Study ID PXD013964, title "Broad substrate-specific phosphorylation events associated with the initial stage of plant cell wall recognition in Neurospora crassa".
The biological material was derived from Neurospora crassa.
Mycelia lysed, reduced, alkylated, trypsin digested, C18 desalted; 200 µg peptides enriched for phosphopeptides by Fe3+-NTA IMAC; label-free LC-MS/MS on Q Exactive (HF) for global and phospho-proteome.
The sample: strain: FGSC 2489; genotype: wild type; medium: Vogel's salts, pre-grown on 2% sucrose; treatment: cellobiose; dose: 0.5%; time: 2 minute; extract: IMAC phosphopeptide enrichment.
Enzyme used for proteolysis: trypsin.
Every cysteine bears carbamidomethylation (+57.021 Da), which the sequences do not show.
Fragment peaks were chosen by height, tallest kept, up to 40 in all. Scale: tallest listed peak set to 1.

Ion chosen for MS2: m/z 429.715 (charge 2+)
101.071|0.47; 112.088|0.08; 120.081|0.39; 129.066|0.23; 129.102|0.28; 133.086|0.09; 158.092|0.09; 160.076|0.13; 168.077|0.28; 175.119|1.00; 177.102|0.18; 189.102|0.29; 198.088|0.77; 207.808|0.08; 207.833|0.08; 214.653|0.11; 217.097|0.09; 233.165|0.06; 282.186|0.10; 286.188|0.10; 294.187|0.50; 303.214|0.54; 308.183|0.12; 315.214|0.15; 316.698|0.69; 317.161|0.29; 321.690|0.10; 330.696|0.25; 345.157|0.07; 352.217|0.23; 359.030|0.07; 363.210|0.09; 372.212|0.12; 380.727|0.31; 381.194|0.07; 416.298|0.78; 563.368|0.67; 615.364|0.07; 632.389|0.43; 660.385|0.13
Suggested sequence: GAS(ph)FIKR
Match probability: 0.99
Elemental formula: C35H60N11O12P; Calculated monoisotopic mass: 857.4161 Da; Intensity explained: 66%; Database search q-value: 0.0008; Protein: Transmembrane protein (NCU03263, Q7SEG5); Organism: Neurospora crassa
Peak assignments:
101.071|0.47 [a2]; 112.088|0.08 [immonium R-NH3]; 120.081|0.39 [immonium F]; 129.066|0.23 [b2]; 129.102|0.28 [none]; 133.086|0.09 [none]; 158.092|0.09 [y1-NH3]; 160.076|0.13 [none]; 168.077|0.28 [none]; 175.119|1.00 [y1]; 177.102|0.18 [none]; 189.102|0.29 [none]; 198.088|0.77 [b3-H3PO4]; 207.808|0.08 [none]; 207.833|0.08 [none]; 214.653|0.11 [none]; 217.097|0.09 [none]; 233.165|0.06 [none]; 282.186|0.10 [y4(2+)]; 286.188|0.10 [y2-NH3]; 294.187|0.50 [none]; 303.214|0.54 [y2]; 308.183|0.12 [none]; 315.214|0.15 [none]; 316.698|0.69 [y5-H3PO4(2+)]; 317.161|0.29 [none]; 321.690|0.10 [none]; 330.696|0.25 [none]; 345.157|0.07 [b4-H3PO4]; 352.217|0.23 [y6-H3PO4(2+)]; 359.030|0.07 [none]; 363.210|0.09 [none]; 372.212|0.12 [none]; 380.727|0.31 [prec-H3PO4(2+)]; 381.194|0.07 [none]; 416.298|0.78 [y3]; 563.368|0.67 [y4]; 615.364|0.07 [none]; 632.389|0.43 [y5-H3PO4]; 660.385|0.13 [none]